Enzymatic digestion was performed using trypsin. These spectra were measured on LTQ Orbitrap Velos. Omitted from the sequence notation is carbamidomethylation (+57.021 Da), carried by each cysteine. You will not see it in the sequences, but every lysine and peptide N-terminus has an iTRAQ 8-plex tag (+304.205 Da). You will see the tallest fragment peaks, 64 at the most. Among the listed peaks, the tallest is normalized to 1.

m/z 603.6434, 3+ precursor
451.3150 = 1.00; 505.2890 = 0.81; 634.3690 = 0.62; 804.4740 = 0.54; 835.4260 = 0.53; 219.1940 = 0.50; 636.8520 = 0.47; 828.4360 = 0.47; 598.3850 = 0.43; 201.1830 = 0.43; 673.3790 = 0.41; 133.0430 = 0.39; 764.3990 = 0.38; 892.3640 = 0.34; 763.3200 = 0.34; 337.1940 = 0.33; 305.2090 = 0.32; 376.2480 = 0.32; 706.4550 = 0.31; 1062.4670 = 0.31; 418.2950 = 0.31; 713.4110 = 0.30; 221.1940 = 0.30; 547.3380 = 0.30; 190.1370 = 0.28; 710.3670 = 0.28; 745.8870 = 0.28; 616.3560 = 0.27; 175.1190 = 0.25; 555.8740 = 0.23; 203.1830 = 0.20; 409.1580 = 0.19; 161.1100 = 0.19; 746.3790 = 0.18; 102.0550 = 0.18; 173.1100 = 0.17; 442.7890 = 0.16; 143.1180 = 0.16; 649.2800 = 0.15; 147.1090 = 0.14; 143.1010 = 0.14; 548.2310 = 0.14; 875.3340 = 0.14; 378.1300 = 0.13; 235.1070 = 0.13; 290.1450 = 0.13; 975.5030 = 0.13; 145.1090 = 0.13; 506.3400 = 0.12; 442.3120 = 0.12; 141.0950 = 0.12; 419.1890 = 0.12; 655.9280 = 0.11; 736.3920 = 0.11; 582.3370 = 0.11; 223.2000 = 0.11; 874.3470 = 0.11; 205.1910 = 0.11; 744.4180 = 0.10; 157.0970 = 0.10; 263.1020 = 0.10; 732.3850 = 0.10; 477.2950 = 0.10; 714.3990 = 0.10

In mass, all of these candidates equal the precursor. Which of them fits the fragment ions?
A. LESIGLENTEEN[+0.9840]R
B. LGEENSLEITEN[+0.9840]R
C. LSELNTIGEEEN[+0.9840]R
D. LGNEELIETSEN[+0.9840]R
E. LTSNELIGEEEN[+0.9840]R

Which one? A, LESIGLENTEEN[+0.9840]R.

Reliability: secure
Ion assignments: b(3) = 634.3690; b(5) = 804.4740; y(7) = 892.3640; y(6) = 763.3200; y(9) = 1062.4670; b(1) = 418.2950; b(2) = 547.3380; b(3)-H2O = 616.3560; y(1) = 175.1190; Imm-E = 102.0550; y(5) = 649.2800; y(4) = 548.2310; y(7)-NH3 = 875.3340; y(2) = 290.1450; y(3) = 419.1890; y(7)-H2O = 874.3470